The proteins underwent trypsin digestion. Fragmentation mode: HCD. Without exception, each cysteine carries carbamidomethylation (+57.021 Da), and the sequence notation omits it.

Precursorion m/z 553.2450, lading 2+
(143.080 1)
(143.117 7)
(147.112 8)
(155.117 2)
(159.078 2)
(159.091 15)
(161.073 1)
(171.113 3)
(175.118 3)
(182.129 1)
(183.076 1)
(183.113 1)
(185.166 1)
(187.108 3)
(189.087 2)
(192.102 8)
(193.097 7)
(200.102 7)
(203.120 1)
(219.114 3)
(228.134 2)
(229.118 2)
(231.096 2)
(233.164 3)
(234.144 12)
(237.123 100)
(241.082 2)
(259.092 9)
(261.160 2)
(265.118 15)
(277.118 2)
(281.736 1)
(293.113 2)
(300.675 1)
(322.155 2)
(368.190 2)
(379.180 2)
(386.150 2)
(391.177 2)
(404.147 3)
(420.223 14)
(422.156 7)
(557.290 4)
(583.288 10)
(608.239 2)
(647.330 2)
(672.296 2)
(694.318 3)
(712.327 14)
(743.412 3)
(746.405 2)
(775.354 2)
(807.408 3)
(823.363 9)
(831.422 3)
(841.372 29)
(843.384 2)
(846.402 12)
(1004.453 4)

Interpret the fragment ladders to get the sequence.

At charge 2+, a precursor m/z of 553.2450 gives a neutral mass of 1104.475 Da.

y ladder, starting at 19.018 for water plus a proton, read from the C-terminus:
y1 147.112: +128.094 = K
y2 234.144: +87.032 = S
y3 420.223: +186.079 = W
y4 583.288: +163.065 = Y
y5 712.327: +129.039 = E
y6 841.372: +129.045 = E
Step from the last y ion to MH+: 264.11 = maybe T + Y; order not shown

Combined: <264.11>EEYWSK. These steps give only the mass of each gap.

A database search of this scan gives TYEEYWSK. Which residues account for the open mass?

Gap 264.11 -> TY (264.111)
The peptide's calculated mass is 1104.476 Da.

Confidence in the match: confident
Labelled peaks: a2 = 237.123, y6 = 841.372, b2 = 265.118, Imm-W = 159.091, y3 = 420.223, y5 = 712.327, y2 = 234.144, y4 = 583.288, internal EE = 259.092, y6-H2O = 823.363, y1 = 147.112, internal YEE = 422.156, internal YEE-H2O = 404.147, y5-H2O = 694.318, internal YE = 293.113, internal EE-H2O = 241.082, internal EE-CO = 231.096